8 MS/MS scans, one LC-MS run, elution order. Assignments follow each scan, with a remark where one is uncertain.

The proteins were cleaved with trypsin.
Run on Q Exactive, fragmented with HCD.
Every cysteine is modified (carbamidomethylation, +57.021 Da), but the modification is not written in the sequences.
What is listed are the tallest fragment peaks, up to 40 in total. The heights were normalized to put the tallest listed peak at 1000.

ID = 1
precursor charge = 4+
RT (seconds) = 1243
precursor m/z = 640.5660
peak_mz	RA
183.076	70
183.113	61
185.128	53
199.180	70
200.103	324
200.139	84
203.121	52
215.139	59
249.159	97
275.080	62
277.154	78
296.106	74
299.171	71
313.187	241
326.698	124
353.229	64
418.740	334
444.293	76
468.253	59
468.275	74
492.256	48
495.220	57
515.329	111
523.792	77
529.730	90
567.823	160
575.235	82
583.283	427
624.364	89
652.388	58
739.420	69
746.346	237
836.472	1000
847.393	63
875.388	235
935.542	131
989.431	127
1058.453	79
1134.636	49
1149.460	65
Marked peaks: 185.128 = int LA, 200.103 = int AQ, 249.159 = int YL-CO, 275.080 = int NC, 277.154 = int YL, 299.171 = int AQV, 313.187 = int LAQ, 326.698 = y6(2+), 353.229 = b3, 418.740 = y8(2+), 444.293 = y4, 468.253 = b4, 468.275 = y9(2+), 492.256 = int PSHAV, 495.220 = b8(2+), 515.329 = y5, 523.792 = y10-NH3(2+), 567.823 = y11(2+), 575.235 = b9(2+), 583.283 = b5, 624.364 = y12(2+), 652.388 = y6, 739.420 = y7, 746.346 = b6, 836.472 = y8, 847.393 = a7, 875.388 = b7, 935.542 = y9, 989.431 = b8, 1134.636 = y11, 1149.460 = b9
Proposed sequence: RPVDDYENCYLAQVPSHAVVAR - 0.99

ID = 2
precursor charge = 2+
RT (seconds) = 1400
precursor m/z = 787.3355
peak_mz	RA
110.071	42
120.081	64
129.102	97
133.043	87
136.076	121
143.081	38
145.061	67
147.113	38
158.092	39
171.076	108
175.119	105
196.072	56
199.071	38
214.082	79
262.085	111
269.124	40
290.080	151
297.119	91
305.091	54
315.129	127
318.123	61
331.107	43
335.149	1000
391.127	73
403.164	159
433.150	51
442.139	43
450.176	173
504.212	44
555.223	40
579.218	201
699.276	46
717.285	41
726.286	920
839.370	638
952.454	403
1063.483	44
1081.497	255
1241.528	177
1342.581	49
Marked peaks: 120.081 = immonium F, 133.043 = immonium C(cam), 145.061 = b2, 158.092 = y1-NH3, 175.119 = y1, 214.082 = b3-H2O, 262.085 = int TC, 290.080 = int CE, 315.129 = b4-H2O, 318.123 = y2-NH3, 335.149 = y2, 391.127 = int TCE, 403.164 = int CEL, 433.150 = y3-NH3, 450.176 = y3, 504.212 = int TCEL, 579.218 = y4, 717.285 = b7-H2O, 726.286 = y5, 839.370 = y6, 952.454 = y7, 1063.483 = y8-H2O, 1081.497 = y8, 1241.528 = y9, 1342.581 = y10
Proposed sequence: GSSTCELIFEDCR - 0.99

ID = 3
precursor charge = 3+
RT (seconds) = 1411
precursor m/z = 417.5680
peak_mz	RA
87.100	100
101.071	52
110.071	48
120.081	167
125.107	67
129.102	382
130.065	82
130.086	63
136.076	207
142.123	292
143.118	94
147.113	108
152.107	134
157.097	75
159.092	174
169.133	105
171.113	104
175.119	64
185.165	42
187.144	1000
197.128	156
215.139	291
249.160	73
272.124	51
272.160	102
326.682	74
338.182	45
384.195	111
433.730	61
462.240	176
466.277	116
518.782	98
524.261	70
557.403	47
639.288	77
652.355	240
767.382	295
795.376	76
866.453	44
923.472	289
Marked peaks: 129.102 = y1-H2O, 130.086 = y1-NH3, 136.076 = immonium Y, 143.118 = int LG-CO, 147.113 = y1, 157.097 = int GV, 159.092 = immonium W, 171.113 = int LG, 187.144 = a2, 197.128 = b2-H2O, 215.139 = b2, 272.124 = int GVD, 272.160 = int TLG, 326.682 = y4(2+), 384.195 = y5(2+), 433.730 = y6(2+), 462.240 = y7(2+), 466.277 = y3, 518.782 = y8(2+), 652.355 = y4, 767.382 = y5, 866.453 = y6, 923.472 = y7
Proposed sequence: LTLGVDWYRK - 0.99

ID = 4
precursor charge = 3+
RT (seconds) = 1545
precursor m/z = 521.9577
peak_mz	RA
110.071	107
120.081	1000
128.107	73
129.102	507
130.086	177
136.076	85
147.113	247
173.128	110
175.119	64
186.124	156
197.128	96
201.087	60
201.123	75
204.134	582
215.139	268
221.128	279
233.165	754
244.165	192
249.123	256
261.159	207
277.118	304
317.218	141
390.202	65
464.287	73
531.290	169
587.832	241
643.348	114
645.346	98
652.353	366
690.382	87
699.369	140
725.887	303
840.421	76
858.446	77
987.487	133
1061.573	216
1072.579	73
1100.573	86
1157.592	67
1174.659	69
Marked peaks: 120.081 = immonium F, 129.102 = y1-H2O, 130.086 = y1-NH3, 147.113 = y1, 173.128 = int IS-CO, 186.124 = y2-H2O, 201.123 = int IS, 204.134 = y2, 233.165 = a2, 249.123 = int FE-CO, 261.159 = b2, 277.118 = int FE, 317.218 = y3, 390.202 = b3, 464.287 = y4, 531.290 = y9(2+), 587.832 = y10(2+), 643.348 = y11-H2O(2+), 652.353 = y11(2+), 690.382 = y6, 725.887 = y12(2+), 1061.573 = y9, 1072.579 = a9, 1100.573 = b9, 1174.659 = y10
Proposed sequence: IFEISQRPEFLGK - 0.99

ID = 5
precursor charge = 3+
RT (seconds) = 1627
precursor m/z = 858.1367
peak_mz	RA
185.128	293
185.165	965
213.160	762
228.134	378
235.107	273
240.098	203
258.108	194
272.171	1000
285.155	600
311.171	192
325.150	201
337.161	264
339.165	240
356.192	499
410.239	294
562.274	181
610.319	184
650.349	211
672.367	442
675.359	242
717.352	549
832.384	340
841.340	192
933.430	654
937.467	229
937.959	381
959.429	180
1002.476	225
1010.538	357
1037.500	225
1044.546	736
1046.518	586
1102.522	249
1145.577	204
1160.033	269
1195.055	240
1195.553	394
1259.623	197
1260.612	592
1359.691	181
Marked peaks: 185.165 = a2, 213.160 = b2, 610.319 = y5, 1044.546 = y9
Proposed sequence: LVLNNPTLQHVDAIPSHLYQTAK - 0.60

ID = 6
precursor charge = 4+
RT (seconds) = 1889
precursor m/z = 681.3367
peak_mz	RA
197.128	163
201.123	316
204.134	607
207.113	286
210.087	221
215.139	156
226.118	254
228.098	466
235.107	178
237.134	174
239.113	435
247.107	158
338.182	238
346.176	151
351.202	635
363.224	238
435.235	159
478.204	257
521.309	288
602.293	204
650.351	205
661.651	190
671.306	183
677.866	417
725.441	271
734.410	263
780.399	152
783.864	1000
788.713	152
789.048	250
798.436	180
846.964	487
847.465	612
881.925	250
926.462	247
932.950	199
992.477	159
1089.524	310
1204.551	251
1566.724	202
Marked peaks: 204.134 = y2, 226.118 = int PAG, 228.098 = b3-H2O, 338.182 = int TVH, 351.202 = y3, 435.235 = int VHTP, 478.204 = int PAGHD, 671.306 = y11(2+), 783.864 = y14(2+), 788.713 = y21(3+), 789.048 = y21(3+)+i, 881.925 = y16(2+), 926.462 = y8, 1089.524 = y9, 1204.551 = y10, 1566.724 = y14
Proposed sequence: ASSLYTVHTPVPAGHDYFDEALFGK - 0.90

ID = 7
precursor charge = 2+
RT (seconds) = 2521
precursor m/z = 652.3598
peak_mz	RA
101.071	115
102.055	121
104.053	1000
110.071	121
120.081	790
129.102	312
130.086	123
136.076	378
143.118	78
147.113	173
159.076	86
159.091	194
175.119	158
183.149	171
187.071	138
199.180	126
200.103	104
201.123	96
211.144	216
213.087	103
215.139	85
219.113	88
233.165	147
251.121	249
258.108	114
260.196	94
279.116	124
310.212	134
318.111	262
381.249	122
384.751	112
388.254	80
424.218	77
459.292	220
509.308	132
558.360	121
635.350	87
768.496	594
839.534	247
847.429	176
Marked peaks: 101.071 = immonium Q, 104.053 = immonium M, 120.081 = immonium F, 129.102 = y1-H2O, 130.086 = y1-NH3, 147.113 = y1, 159.076 = a2, 183.149 = int PL-CO, 187.071 = b2, 200.103 = int AQ, 211.144 = int PL, 219.113 = int FA, 251.121 = int MF-CO, 260.196 = y2, 279.116 = int MF, 310.212 = int PLV, 318.111 = b3, 381.249 = int APLV, 384.751 = y7(2+), 388.254 = y3, 459.292 = y4, 509.308 = int PLVAQ, 558.360 = y5, 768.496 = y7, 839.534 = y8
Proposed sequence: ADMFAPLVAQLK - 0.99

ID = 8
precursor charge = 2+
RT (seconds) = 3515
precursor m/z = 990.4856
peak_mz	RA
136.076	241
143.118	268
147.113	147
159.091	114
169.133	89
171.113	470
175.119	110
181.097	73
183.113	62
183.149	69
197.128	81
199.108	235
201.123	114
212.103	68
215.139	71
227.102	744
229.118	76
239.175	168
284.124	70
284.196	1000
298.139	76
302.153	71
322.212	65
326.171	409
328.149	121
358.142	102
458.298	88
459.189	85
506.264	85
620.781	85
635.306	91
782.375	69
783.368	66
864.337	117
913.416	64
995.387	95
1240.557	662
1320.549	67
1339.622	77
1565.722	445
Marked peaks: 143.118 = a2, 147.113 = y1, 169.133 = int VP-CO, 171.113 = b2, 181.097 = int PT-H2O, 197.128 = int VP, 199.108 = int PT, 201.123 = int EV-CO, 227.102 = int PE, 229.118 = int EV, 284.196 = b3, 326.171 = int PEV, 328.149 = int PTE, 358.142 = int MPE, 459.189 = int PTEM, 506.264 = y4, 620.781 = y10(2+), 635.306 = y5, 782.375 = y6, 783.368 = y13(2+), 913.416 = y7, 1240.557 = y10, 1339.622 = y11, 1565.722 = y13
Proposed sequence: GILMPEVPTEMFEEMVK - 0.99